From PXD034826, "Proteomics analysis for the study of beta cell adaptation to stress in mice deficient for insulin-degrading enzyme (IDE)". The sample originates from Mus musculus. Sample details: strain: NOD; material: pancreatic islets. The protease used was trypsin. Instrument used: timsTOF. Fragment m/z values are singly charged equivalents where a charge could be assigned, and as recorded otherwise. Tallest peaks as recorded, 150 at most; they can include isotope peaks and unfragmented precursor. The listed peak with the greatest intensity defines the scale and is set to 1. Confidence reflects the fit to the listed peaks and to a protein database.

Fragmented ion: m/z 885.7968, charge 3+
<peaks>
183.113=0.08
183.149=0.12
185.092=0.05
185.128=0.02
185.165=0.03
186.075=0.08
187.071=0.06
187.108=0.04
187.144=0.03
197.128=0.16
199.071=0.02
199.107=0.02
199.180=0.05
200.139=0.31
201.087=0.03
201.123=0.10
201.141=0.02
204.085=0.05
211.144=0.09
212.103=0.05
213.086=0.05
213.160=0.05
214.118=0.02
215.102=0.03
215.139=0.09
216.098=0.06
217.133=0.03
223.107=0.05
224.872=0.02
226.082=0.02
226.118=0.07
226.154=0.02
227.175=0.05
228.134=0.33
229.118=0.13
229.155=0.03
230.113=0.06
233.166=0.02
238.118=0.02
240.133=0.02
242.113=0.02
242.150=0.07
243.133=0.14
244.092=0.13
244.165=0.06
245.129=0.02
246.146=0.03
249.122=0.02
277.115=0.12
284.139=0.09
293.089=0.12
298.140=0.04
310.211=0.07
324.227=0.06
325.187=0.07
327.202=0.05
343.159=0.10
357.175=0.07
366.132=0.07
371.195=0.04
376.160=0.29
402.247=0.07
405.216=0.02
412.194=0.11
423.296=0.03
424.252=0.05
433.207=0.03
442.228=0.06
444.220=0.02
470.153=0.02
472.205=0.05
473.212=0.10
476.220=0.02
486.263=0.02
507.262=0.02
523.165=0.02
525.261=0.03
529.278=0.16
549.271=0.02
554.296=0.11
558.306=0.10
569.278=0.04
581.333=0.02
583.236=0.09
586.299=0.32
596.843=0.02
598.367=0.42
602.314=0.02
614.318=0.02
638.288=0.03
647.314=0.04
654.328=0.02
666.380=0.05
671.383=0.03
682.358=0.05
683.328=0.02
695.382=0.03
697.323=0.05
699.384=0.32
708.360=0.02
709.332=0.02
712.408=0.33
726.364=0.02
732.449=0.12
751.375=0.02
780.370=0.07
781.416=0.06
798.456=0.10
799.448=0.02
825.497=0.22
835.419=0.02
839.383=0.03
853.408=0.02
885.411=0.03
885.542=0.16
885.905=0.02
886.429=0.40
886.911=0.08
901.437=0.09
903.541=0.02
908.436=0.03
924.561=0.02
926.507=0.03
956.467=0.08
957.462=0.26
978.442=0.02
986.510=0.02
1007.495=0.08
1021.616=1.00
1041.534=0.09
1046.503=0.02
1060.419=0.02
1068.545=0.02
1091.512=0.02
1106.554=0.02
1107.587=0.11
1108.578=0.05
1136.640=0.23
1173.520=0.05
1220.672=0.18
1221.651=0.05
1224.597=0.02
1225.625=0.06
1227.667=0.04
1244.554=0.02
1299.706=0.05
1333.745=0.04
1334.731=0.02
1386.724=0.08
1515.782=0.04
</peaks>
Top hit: [+57.0215]-FGNPLLVQDVESYDPVLNPVLNR
Reliability: 0.70
Runners-up: none in contention
Matched peaks: 1021.616: y_9, 598.367: y_5, 712.408: y_6, 699.384: b_6, 586.299: b_5, 376.160: b_3, 1136.640: y_10, 825.497: y_7, 798.456: b_7, 343.159: int(VQD), 558.306: a_5, 473.212: b_4, 1041.534: b_9, 1386.724: y_12, 310.211: int(PVL), 402.247: y_3, 366.132: int(SYD), 325.187: int(NPL), 781.416: b_7-NH3, 324.227: int(PLL), 442.228: int(VQDV), 424.252: int(PVLN), 327.202: int(VLN), 682.358: b_6-NH3, 1299.706: y_11, 666.380: int(PLLVQD), 472.205: int(QDVE), 569.278: b_5-NH3, 1515.782: y_13, 695.382: y_6-NH3, 926.507: b_8, 671.383: a_6, 423.296: int(PLLV), 924.561: y_8, 581.333: y_5-NH3